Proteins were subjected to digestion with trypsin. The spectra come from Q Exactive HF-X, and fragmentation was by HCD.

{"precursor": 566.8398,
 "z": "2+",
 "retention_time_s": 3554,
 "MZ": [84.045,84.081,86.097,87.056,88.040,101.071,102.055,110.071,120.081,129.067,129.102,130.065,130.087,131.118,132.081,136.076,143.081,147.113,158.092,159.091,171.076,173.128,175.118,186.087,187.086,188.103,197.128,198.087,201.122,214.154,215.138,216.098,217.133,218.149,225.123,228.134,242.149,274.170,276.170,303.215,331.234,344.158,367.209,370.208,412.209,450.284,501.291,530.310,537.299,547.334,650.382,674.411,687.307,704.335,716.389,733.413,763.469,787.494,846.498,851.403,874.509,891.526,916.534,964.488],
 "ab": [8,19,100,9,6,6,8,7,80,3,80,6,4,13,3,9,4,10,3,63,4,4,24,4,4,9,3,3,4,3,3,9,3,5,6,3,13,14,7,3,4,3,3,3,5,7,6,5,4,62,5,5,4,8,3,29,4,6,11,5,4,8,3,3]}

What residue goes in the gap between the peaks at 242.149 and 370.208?
The step is 128.059; glutamine (Q) has residue mass 128.059 and matches it.

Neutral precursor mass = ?
Applying (m/z − 1.00728) × 2 yields 1131.665 Da.

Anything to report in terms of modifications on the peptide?
None to report.

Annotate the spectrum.
147.113 -> y1; 537.299 -> y4; 650.382 -> y5; 763.469 -> y6; 891.526 -> y7; 242.149 -> b2; 370.208 -> b3; 129.102 -> y1-H2O; 130.087 -> y1-NH3; 874.509 -> y7-NH3; 225.123 -> b2-NH3; 214.154 -> a2; 84.045 -> imm(Q-NH3); 84.081 -> imm(K-NH3); 86.097 -> imm(L/I); 87.056 -> imm(N); 101.071 -> imm(Q); 136.076 -> imm(Y)

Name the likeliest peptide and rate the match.
IQQILNYIK (very high, 99%)
Probable second peptide in the scan: NTELETLLAK, charge 2, m/z 566.32; its peaks: 216.098 -> b2; 218.149 -> y2; 331.234 -> y3; 674.411 -> y6; 787.494 -> y7; 916.534 -> y8